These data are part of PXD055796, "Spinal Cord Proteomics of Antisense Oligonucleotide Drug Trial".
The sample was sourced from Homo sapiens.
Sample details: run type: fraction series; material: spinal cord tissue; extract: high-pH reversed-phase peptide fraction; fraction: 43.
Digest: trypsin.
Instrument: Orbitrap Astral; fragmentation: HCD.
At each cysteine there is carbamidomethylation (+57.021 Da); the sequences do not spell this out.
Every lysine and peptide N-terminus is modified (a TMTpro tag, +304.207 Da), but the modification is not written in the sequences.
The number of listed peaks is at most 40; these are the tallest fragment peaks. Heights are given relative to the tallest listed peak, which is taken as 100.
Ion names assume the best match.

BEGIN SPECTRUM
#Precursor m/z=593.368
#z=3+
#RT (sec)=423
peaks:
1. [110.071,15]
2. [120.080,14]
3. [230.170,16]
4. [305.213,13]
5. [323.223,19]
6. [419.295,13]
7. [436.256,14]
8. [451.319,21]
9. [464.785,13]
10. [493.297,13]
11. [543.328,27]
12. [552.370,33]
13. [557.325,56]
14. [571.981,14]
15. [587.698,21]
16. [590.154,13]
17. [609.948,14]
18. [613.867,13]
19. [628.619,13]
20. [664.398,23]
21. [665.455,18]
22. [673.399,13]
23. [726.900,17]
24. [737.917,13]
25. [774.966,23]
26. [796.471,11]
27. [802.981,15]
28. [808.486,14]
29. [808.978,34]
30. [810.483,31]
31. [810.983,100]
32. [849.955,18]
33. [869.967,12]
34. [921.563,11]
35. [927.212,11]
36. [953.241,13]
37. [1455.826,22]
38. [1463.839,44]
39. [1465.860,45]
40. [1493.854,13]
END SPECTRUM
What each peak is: 305.21 (tag ion), 451.32 (y1), 464.79 (b5²⁺), 493.30 (b6²⁺), 552.37 (y2), 557.33 (b7²⁺), 587.70 (prec-NH3³⁺), 613.87 (b8²⁺), 664.40 (b9²⁺), 665.46 (y3), 921.56 (y6)
Likeliest peptide: RLPWAGQLTK
Confidence in the match: firm, 99%
Modified residues: only the fixed ones; Molecular formula: C70[13C]14H138N18[15N]4O19; Intensity explained: 28%; Bonds covered: 6 of 9; Protein match: Pre-B-cell leukemia transcription factor-interacting protein 1 (PBXIP1, Q96AQ6); Measured neutral mass: 1777.082 Da; Residues whose order the peaks leave open: R1-W4